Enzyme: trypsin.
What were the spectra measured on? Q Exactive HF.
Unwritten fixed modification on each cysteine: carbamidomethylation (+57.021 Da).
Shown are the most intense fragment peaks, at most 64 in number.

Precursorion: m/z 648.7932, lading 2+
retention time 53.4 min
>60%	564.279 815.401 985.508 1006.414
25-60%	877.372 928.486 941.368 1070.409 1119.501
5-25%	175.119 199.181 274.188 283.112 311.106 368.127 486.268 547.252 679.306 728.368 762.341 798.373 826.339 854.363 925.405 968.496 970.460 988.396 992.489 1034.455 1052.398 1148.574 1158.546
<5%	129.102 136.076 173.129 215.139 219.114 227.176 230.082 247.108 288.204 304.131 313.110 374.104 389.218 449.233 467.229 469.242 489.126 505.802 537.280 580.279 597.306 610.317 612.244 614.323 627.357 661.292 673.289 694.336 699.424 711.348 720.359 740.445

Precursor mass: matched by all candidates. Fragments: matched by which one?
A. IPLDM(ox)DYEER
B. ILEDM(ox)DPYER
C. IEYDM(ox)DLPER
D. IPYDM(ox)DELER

Option: B; peptide: ILEDM(ox)DPYER. Looking at matched b and y ions, we get 1 for A, 8 for B, 1 for C and 1 for D.

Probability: 99%
Fragment assignments: 175.119 y1, 467.229 y3, 564.279 y4, 679.306 y5, 826.339 y6, 941.368 y7, 1070.409 y8, 227.176 b2, 547.252 y4-NH3, 661.292 y5-H2O, 762.341 y6-CH4SO, 877.372 y7-CH4SO, 1006.414 y8-CH4SO, 1052.398 y8-H2O, 1119.501 y9-CH4SO, 199.181 a2, 136.076 Y immonium
Probable co-eluting peptide: M(ox)YGLSNQPDVR (2+, m/z 648.31): 274.188 y2, 311.106 b2, 368.127 b3, 389.218 y3, 486.268 y4, 614.323 y5, 728.368 y6, 815.401 y7, 928.486 y8, 985.508 y9, 1148.574 y10